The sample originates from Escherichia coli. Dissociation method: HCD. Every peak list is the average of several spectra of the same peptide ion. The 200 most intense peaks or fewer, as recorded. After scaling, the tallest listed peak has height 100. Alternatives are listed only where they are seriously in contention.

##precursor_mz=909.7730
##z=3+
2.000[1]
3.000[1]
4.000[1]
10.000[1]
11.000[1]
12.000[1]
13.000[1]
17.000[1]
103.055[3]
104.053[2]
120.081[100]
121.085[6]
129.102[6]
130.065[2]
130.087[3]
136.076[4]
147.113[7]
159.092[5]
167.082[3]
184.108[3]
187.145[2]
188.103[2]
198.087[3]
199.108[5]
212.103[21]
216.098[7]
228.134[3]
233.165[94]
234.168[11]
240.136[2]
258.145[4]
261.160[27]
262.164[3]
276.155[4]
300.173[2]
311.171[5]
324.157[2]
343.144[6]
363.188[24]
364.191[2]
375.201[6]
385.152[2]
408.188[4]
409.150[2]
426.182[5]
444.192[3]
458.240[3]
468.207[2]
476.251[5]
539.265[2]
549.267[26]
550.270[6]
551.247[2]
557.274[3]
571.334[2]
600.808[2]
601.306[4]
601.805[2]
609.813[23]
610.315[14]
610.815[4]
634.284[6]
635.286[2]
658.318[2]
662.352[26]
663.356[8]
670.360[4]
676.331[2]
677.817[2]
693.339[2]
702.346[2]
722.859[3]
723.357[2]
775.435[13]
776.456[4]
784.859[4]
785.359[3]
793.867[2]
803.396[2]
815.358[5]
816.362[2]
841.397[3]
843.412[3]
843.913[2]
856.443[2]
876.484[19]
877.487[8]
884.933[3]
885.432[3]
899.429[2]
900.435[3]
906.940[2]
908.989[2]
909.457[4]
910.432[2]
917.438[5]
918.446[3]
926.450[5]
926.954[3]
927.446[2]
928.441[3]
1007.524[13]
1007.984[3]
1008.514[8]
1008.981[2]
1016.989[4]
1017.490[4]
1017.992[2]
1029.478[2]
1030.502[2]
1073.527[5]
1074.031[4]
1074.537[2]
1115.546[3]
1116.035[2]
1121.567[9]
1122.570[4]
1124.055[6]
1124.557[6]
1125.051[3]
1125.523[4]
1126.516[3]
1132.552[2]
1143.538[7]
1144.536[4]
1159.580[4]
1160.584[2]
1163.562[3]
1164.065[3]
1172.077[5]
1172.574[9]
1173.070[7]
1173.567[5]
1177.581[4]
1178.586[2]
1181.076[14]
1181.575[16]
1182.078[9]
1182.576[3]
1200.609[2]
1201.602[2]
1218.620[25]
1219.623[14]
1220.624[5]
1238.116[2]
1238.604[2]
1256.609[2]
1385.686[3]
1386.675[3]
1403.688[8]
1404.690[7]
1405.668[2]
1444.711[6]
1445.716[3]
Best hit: FLNTLYT[+42.0106]M[+15.9949]GPSPEPNMTILWSEK
Certainty: 98%
Bonds covered: 15 of 22 | Protein: Formate acetyltransferase 1 (pflB, P09373) | Residues: 357-379 | Species: Escherichia coli
Assigned peaks:
- imm. M, 104.053
- imm. F, 120.081
- imm. F 13C, 121.085
- y1-H2O+, 129.102
- y1-NH3+, 130.087
- imm. Y, 136.076
- y1+, 147.113
- imm. W, 159.092
- internal PN-CO, 184.108
- internal NT-CO, 188.103
- internal NT-H2O, 198.087
- internal PN, 212.103
- internal NT, 216.098
- internal LN, 228.134
- a2+, 233.165
- a2+ 13C, 234.168
- y2-H2O+, 258.145
- b2+, 261.160
- b2+ 13C, 262.164
- y2+, 276.155
- internal LW, 300.173
- internal PEP, 324.157
- internal PNM, 343.144
- y3+, 363.188
- y3+ 13C, 364.191
- b3+, 375.201
- internal PNMT, 444.192
- b4-H2O+, 458.240
- b4+, 476.251
- y4+, 549.267
- y4+ 13C, 550.270
- internal PNMTI, 557.274
- y10-H2O++, 600.808
- y10-NH3++, 601.306
- y10-NH3++ 13C, 601.805
- y10++, 609.813
- y10++ 13C, 610.315
- y10++ 13C2, 610.815
- y5+, 662.352
- y5+ 13C, 663.356
- internal PNMTIL, 670.360
- y12++, 722.859
- y12++ 13C, 723.357
- y6+, 775.435
- y15++, 843.412
- y15++ 13C, 843.913
- y7+, 876.484
- y7+ 13C, 877.487
- y8+, 1007.524
- y8+ 13C, 1008.514
- y9+, 1121.567
- y9+ 13C, 1122.570
- y10-H2O+, 1200.609
- y10-NH3+, 1201.602
- y10+, 1218.620
- y10+ 13C, 1219.623
- y10+ 13C2, 1220.624
- y12+, 1444.711
- y12+ 13C, 1445.716